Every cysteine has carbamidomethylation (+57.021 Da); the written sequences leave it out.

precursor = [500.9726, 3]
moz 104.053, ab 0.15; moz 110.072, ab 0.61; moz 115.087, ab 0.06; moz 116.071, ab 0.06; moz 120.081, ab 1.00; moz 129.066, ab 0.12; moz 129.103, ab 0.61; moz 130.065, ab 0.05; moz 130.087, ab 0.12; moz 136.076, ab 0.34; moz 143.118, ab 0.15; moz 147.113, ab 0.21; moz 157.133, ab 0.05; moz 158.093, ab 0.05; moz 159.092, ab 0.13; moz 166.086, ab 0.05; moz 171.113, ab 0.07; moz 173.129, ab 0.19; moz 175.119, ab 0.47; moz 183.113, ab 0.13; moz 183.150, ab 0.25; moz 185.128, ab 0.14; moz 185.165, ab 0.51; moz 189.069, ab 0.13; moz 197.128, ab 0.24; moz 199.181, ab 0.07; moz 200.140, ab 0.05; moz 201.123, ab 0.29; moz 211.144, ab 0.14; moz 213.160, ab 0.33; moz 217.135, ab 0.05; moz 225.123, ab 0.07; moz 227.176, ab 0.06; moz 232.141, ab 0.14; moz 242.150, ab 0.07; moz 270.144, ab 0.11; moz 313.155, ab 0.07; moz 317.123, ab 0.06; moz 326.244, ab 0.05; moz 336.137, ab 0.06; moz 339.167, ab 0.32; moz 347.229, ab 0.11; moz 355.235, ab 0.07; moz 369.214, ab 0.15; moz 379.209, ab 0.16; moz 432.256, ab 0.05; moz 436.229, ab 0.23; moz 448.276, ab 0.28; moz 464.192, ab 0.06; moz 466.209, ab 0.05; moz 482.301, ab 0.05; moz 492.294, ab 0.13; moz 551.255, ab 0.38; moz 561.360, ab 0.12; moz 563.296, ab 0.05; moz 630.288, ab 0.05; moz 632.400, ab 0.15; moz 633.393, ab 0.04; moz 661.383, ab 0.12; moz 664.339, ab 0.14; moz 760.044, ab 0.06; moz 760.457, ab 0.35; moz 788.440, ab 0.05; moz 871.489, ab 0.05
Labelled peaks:
- y1, 147.113
- y3, 347.229
- y4, 448.276
- y5, 561.360
- y6, 632.400
- y8, 760.457
- b2, 213.160
- b3, 326.244
- y1-H2O, 129.103
- y1-NH3, 130.087
- y9-NH3, 871.489
- y10-H2O^2, 492.294
- b5-H2O, 482.301
- a2, 185.165
Interpretation: VLLSSLQGAAITTVK (0.99)
Modified residues: none; Monoisotopic mass: 1499.8923 Da; Error: +2.4 ppm; Explained intensity: 29%; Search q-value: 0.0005; Taxon: Myxococcus xanthus; Observed mass: 1499.896 Da; Residues the ladder does not order: V1-L2, S4-Q7, G8-A9, T13-V14

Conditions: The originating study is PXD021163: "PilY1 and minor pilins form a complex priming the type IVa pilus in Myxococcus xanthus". The biological material was derived from Myxococcus xanthus DK 1622. Experimental condition: strain: DK1622 derivative. Proteolysis: trypsin. Note that the instrument was Q Exactive.